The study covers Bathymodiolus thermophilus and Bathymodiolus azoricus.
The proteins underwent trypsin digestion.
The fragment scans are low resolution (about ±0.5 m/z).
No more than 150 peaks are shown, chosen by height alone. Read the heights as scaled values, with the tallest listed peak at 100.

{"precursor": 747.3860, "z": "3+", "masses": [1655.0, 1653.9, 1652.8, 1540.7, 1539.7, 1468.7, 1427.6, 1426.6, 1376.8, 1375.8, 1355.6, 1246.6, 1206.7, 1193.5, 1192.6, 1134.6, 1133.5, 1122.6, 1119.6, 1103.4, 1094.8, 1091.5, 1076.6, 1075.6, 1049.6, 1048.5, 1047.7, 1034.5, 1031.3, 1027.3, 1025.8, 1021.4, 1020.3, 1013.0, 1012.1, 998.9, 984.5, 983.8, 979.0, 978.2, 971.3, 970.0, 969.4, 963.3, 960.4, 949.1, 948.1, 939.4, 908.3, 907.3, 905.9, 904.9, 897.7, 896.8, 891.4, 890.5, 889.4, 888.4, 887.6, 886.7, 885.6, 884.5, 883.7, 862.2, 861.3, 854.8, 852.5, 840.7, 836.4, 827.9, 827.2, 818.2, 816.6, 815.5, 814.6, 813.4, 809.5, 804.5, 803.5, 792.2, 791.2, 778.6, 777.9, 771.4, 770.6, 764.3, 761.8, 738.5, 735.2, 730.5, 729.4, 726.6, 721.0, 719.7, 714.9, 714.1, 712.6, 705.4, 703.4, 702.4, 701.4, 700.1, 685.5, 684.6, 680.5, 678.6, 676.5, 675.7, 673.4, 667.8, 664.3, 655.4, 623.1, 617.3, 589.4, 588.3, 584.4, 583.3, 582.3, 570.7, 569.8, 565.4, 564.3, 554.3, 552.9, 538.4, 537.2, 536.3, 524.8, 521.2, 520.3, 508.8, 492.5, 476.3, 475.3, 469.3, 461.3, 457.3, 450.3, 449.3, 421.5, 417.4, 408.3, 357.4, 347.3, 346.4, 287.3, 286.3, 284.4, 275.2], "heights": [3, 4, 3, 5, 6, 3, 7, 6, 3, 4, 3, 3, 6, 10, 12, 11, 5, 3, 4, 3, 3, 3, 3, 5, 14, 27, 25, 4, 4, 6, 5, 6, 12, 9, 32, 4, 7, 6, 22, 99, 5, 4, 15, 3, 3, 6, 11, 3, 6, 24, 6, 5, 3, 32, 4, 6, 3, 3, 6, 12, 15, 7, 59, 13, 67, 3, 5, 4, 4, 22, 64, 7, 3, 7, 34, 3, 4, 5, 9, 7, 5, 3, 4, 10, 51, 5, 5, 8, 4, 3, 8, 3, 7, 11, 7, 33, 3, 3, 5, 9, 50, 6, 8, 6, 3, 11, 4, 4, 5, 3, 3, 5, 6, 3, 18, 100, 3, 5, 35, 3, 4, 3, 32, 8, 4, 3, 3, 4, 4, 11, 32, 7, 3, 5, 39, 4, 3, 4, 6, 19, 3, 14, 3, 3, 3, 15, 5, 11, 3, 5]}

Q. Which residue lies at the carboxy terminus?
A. Lysine, i.e. K.

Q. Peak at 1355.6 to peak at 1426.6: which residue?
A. The spacing comes out at 71.0. That corresponds to alanine (A), residue mass 71.0.

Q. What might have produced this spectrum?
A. VWYAPWSSGSAYALLIEAGAK, 0.99

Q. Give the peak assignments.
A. y3 +GAK at 275.2; y4 +A at 346.4; y5 +E at 475.3; y6 +I at 588.3; y7 +L at 701.4; y8 +L at 814.6; y9 +A at 885.6; y10 +Y at 1048.5; y11 +A at 1119.6; y12 +S at 1206.7; y15(2+) +SSG at 719.7; y17(2+) +PW at 861.3; y18(2+) +A at 896.8; y19(2+) +Y at 978.2; b2 +VW at 286.3; b3 +Y at 449.3; b4 +A at 520.3; b5 +P at 617.3; b6 +W at 803.5; b7 +S at 890.5; b9 +SG at 1034.5; b11 +SA at 1192.6; b12 +Y at 1355.6; b12(2+) at 678.6; b13 +A at 1426.6; b13(2+) at 714.1; b14 +L at 1539.7; b14(2+) at 770.6; b15 +L at 1652.8; b15(2+) at 827.2; b16(2+) +I at 883.7; b17(2+) +E at 948.1; b19(2+) +AG at 1012.1; b20(2+) +A at 1047.7; b3 M+1 at 450.3; y5 M+1 at 476.3; b4 M+1 at 521.2; y6 M+1 at 589.4; y7 M+1 at 702.4; b6 M+1 at 804.5; y8 M+1 at 815.5; b7 M+1 at 891.4; y10 M+1 at 1049.6; b11 M+1 at 1193.5; b13 M+1 at 1427.6; b14 M+1 at 1540.7

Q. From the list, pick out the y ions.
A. y3, y4, y5, y6, y7, y8, y9, y10, y11, y12, y15, y17, y18 and y19.